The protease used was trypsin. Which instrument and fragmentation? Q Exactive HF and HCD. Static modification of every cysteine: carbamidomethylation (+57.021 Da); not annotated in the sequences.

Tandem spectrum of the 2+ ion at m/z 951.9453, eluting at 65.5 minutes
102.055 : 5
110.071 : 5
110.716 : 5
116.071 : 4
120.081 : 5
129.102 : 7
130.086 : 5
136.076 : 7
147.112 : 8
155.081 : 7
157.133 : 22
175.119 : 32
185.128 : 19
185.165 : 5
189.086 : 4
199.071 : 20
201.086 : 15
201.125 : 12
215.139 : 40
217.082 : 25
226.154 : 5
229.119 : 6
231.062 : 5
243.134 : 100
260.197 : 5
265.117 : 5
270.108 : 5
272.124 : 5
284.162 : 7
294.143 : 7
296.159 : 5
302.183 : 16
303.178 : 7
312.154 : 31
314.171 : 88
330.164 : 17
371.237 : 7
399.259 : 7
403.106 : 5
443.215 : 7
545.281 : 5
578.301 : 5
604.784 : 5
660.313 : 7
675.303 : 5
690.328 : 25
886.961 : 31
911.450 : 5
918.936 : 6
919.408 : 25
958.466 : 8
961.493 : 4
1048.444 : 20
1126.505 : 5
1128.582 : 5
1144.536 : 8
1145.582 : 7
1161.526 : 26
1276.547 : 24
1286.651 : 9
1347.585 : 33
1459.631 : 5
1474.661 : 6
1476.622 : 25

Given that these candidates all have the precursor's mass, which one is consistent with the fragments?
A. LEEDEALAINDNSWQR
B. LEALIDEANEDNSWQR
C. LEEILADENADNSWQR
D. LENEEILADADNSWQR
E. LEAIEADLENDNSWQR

Answer: E, LEAIEADLENDNSWQR. Number of matched b and y ions: 5 for A, 7 for B, 4 for C, 4 for D and 11 for E.

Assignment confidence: 0.99
Assigned peaks:
  102.055 imm. E
  157.133 AI-CO internal
  175.119 y1
  185.128 AI internal
  201.086 EA internal
  201.125 DL-CO internal
  215.139 a2
  229.119 DL internal
  243.134 b2
  296.159 b3-H2O
  303.178 y2
  314.171 b3
  443.215 EAIE internal
  690.328 y5
  919.408 y7
  1048.444 y8
  1161.526 y9
  1276.547 y10
  1347.585 y11
  1459.631 y12-NH3
  1476.622 y12